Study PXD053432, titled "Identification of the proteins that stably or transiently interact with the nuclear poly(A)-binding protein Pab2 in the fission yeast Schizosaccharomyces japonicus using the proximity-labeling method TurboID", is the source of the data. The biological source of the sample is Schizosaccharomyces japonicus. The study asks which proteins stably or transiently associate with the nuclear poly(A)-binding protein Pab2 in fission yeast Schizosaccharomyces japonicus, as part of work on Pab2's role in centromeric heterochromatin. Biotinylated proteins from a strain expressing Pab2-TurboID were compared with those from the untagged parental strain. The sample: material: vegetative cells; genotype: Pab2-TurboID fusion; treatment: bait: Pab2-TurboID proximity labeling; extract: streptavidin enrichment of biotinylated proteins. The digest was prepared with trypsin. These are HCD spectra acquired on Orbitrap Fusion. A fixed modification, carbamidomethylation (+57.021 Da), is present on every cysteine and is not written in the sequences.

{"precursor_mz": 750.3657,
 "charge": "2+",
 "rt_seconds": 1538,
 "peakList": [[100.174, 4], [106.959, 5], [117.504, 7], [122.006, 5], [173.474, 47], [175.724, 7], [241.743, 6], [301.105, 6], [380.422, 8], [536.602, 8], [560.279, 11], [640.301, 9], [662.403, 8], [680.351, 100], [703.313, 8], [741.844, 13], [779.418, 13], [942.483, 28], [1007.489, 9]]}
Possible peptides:
1. GASDGGLYVPHSPSR - 0.60
Fragment matches: 680.351: y6, 703.313: b8-H2O, 741.844: precursor-NH3(2+), 779.418: y7, 942.483: y8